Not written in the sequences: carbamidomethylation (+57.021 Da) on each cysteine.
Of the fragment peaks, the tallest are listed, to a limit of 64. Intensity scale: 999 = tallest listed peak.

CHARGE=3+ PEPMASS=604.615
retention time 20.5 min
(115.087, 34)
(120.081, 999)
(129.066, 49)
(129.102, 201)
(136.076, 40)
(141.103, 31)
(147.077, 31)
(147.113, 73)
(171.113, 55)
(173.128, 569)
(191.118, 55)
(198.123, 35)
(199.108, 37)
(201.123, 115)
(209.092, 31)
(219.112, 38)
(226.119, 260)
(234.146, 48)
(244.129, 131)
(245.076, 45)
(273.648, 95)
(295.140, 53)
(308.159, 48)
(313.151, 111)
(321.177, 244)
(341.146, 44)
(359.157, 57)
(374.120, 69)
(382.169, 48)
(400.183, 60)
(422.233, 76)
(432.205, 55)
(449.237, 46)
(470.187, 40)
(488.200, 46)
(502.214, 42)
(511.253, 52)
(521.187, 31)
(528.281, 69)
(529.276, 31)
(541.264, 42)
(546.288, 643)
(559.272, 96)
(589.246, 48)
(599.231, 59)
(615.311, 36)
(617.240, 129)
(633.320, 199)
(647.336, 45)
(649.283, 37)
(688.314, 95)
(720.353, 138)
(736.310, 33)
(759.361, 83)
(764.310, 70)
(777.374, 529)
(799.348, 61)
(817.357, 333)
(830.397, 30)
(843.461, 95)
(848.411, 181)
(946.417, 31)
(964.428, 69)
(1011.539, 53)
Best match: SIDKDEEFAGSSPQSSK
Assignment confidence: very strong, 99%
Next best: none
Modifications: none
Formula: C75H118N20O32
Calculated monoisotopic mass: 1810.8221 Da
Explained intensity: 85%
Backbone bonds with an ion: 13 of 16
Peak assignments:
- 147.113: y1
- 234.146: y2
- 321.177: y3
- 449.237: y4
- 546.288: y5
- 273.648: y5²⁺
- 633.320: y6
- 720.353: y7
- 777.374: y8
- 848.411: y9
- 201.123: b2
- 559.272: b5
- 688.314: b6
- 817.357: b7
- 964.428: b8
- 129.102: y1-H2O
- 432.205: y4-NH3
- 528.281: y5-H2O
- 615.311: y6-H2O
- 308.159: y6-H2O²⁺
- 759.361: y8-H2O
- 830.397: y9-H2O
- 541.264: b5-H2O
- 799.348: b7-H2O
- 946.417: b8-H2O
- 173.128: a2
- 129.066: int. AG
- 191.118: int. FA-CO
- 198.123: int. PQ-CO
- 219.112: int. FA
- 226.119: int. PQ
- 244.129: int. DK
- 245.076: int. DE
- 295.140: int. SPQ-H2O
- 313.151: int. SPQ
- 359.157: int. DKD
- 374.120: int. DEE
- 400.183: int. SSPQ
- 488.200: int. DKDE
- 502.214: int. KDEE
- 521.187: int. DEEF
- 120.081: immonium F

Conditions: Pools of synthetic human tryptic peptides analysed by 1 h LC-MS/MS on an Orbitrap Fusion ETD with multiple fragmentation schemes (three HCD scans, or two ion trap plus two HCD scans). Experimental condition: run type: standard. The fragmentation method was HCD. The peptides are synthetic standards.